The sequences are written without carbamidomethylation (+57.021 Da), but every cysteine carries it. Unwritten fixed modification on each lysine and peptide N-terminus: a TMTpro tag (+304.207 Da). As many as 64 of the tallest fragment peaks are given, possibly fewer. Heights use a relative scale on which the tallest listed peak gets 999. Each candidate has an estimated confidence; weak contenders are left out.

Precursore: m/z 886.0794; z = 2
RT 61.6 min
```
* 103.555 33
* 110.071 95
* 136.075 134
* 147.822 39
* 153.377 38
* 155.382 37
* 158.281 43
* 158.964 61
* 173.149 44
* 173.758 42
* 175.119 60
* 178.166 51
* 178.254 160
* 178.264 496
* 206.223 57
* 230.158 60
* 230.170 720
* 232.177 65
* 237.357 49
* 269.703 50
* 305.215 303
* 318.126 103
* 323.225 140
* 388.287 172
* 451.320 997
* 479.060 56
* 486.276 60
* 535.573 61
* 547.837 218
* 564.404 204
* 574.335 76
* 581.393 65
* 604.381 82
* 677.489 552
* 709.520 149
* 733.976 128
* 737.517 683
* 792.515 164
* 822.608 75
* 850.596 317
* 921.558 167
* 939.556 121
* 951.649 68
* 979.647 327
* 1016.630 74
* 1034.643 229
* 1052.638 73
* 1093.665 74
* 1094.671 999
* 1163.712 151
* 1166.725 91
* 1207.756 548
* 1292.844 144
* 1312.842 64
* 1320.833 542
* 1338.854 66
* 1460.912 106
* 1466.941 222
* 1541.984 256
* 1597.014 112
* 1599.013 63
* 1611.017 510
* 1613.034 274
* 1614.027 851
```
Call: KIEDLIK [highly likely]; alternatively KIEDILK [less likely]
Modified residues: only the fixed ones | Elemental formula: C63[13C]21H146N12[15N]6O21 | Calculated monoisotopic mass: 1770.1437 Da | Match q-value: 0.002 | Observed mass: 1770.144 Da | Order not fixed by the main ion series: none
Assignments under the best match:
305.215,tag ion
451.320,y1
547.837,b4²⁺
564.404,y2
604.381,b5²⁺
677.489,y3
709.520,a1
737.517,b1
792.515,y4
822.608,a2
850.596,b2
921.558,y5
951.649,a3
979.647,b3
1016.630,y6-H2O
1034.643,y6
1094.671,b4
1207.756,b5
1292.844,a6
1320.833,b6

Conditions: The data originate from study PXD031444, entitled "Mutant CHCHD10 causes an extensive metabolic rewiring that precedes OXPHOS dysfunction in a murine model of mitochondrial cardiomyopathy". The biological material was derived from Mus musculus. Experimental condition: material: heart. Peptides were produced with trypsin as the protease. Spectra were acquired by HCD fragmentation; the instrument was Orbitrap Fusion Lumos.